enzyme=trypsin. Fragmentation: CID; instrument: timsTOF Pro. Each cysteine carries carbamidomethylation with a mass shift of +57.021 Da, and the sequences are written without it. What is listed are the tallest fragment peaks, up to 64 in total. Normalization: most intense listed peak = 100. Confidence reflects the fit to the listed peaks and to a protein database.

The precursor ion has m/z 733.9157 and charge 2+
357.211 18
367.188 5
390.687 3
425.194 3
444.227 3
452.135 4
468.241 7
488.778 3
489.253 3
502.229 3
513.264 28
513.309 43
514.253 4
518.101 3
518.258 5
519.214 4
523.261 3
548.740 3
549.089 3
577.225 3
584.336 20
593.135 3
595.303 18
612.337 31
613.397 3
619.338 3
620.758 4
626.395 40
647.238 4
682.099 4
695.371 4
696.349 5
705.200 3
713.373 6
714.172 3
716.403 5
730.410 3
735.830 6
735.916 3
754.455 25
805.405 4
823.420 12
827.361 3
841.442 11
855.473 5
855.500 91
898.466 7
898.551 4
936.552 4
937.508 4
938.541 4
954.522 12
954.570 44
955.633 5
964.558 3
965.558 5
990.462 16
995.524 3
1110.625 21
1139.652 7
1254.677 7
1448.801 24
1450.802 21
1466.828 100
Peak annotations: 357.21: y3, 513.31: y4, 626.40: y5, 754.46: y6, 855.50: y7, 954.57: y8, 1139.65: y10, 1254.68: y11, 513.26: b5, 612.34: b6, 713.37: b7, 841.44: b8, 954.52: b9, 1110.63: b10, 936.55: y8-H2O, 595.30: b6-NH3, 695.37: b7-H2O, 696.35: b7-NH3, 823.42: b8-H2O, 937.51: b9-NH3, 584.34: a6, 1466.83: precursor
Candidate: VLDNAVTQIRPLQ 99%
Formula: C64H111N19O20; Calculated mass: 1465.8253 Da; Precursor mass error: -5.7 ppm; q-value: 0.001; Peptide ends: one end was not made by the enzyme; Order not fixed by the main ion series: V1-L2, N4-A5, P11-Q13